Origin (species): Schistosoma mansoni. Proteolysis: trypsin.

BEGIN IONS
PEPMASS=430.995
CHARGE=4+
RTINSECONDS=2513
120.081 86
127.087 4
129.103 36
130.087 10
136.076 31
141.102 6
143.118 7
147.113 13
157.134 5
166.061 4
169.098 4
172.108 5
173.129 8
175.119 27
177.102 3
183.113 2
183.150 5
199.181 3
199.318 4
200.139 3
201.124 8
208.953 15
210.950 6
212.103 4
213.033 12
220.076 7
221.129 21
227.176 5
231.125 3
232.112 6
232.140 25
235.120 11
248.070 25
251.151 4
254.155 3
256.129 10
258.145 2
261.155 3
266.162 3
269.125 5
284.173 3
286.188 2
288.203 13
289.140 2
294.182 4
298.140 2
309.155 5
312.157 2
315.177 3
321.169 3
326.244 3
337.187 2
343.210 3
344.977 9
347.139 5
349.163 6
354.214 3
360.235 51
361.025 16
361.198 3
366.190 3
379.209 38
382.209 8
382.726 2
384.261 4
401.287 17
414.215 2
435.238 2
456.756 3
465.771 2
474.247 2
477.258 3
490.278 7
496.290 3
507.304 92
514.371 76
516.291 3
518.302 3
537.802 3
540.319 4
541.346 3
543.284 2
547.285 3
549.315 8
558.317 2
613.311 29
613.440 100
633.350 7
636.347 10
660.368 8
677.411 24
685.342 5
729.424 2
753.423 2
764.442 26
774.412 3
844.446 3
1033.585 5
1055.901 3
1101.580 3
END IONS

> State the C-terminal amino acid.
Lysine, written K.

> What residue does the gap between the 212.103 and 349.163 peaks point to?
The match is histidine (H): gap 137.060, residue mass 137.059.

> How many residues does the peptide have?
17 residues.

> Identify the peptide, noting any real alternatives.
{"GGPHKVGPNLSGLFGRK": 0.99}

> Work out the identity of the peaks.
147.113: y1 +K | 360.235: y3 +GR | 507.304: y4 +F | 254.155: y4++ | 677.411: y6 +GL | 764.442: y7 +S | 382.726: y7++ | 496.290: y9++ +NL | 212.103: b3 +GGP | 349.163: b4 +H | 477.258: b5 +K | 633.350: b7 +VG | 844.446: b9 +PN | 1101.580: b12 +LSG | 129.103: y1-H2O | 130.087: y1-NH3 | 286.188: y2-NH3 | 343.210: y3-NH3 | 172.108: y3-NH3++ | 490.278: y4-NH3 | 558.317: b6-H2O | 414.215: b9-NH3++ | 321.169: a4 | 258.145: int. LSG | 269.125: int. GPN | 361.198: int. FGR | 382.209: int. GPNL | 120.081: imm(F)

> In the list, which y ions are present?
y1, y3, y4, y6, y7 and y9.

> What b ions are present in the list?
b3, b4, b5, b7, b9 and b12.

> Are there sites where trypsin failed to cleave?
No cut occurred after K5 and R16, so the count is 2.

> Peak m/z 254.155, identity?
The ion observed at m/z 254.155 is y4++. It represents the last 4 residues (FGRK), charge 2+.